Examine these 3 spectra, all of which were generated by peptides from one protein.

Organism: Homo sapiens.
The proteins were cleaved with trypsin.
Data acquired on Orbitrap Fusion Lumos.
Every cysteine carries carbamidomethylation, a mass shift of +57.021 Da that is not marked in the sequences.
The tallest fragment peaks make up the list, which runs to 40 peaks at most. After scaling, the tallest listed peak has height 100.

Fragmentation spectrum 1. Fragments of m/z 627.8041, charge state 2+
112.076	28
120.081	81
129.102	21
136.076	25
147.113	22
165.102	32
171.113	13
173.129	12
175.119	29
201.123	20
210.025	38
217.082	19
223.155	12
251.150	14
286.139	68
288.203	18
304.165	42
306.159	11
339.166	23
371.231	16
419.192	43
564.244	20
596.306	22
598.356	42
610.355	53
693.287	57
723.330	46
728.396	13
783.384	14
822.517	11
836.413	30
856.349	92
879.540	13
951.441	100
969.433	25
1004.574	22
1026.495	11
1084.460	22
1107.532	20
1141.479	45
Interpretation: FK[Formyl]DLGEENFK
Confidence: 90%
Other possibilities: nothing close
Peak annotations:
120.081  immonium F
129.102  y_1-18
147.113  y_1
286.139  int DLG
304.165  b_2
419.192  b_3
723.330  y_6
836.413  y_7
951.441  y_8
1107.532  y_9

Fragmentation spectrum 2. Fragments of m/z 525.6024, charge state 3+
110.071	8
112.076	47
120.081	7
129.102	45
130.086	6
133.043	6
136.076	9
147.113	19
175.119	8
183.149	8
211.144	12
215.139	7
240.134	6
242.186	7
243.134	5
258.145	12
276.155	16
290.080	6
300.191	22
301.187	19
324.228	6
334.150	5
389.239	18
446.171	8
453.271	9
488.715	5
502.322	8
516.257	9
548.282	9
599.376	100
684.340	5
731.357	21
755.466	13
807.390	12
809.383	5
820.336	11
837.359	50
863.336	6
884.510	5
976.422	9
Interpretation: LKECCEK[Formyl]PLLEK
Confidence: 90%
Other possibilities: nothing close
Peak annotations:
129.102  y_1-18
130.086  y_1-17
133.043  immonium C(cam)
147.113  y_1
183.149  int PL-28
211.144  int PL
215.139  int LE-28
242.186  b_2
243.134  int LE
258.145  y_2-18
276.155  y_2
290.080  int EC
300.191  y_5^2
324.228  int PLL
389.239  y_3
446.171  int CEK[Formyl]
453.271  int PLLE
488.715  b_7^2
502.322  y_4
599.376  y_5
731.357  y_11^2
755.466  y_6
820.336  b_6
884.510  y_7
976.422  b_7

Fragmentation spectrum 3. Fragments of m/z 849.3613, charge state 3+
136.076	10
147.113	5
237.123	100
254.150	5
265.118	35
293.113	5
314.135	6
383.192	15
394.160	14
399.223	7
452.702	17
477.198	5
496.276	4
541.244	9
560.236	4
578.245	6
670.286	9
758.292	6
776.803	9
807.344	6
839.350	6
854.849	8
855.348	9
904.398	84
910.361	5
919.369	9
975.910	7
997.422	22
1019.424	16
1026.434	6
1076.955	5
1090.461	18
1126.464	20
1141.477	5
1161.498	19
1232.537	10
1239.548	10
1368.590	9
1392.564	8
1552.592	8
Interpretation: TYETTLEK[Formyl]CCAAADPHECYAK
Confidence: 90%
Other possibilities: nothing close
Peak annotations:
136.076  immonium Y
147.113  y_1
237.123  a_2
265.118  b_2
293.113  int YE
394.160  b_3
399.223  int LEK[Formyl]
452.702  y_7^2
477.198  b_4-18
541.244  y_4
578.245  b_5-18
670.286  y_5
758.292  int PHECYA
776.803  y_13^2
807.344  y_6
854.849  y_14^2
855.348  y_14^2+i
904.398  y_7
910.361  y_15-18^2
919.369  y_15^2
975.910  y_16^2
1019.424  y_8
1026.434  y_17^2
1076.955  y_18^2
1090.461  y_9
1141.477  y_19^2
1161.498  y_10
1232.537  y_11
1392.564  y_12
1552.592  y_13

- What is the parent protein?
  Albumin (ALB, P02768).

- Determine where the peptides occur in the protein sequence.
  FKDLGEENFK (35-44), LKECCEKPLLEK (299-310), TYETTLEKCCAAADPHECYAK (376-396).

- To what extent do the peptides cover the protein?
  They cover 43 of 609 residues (7%).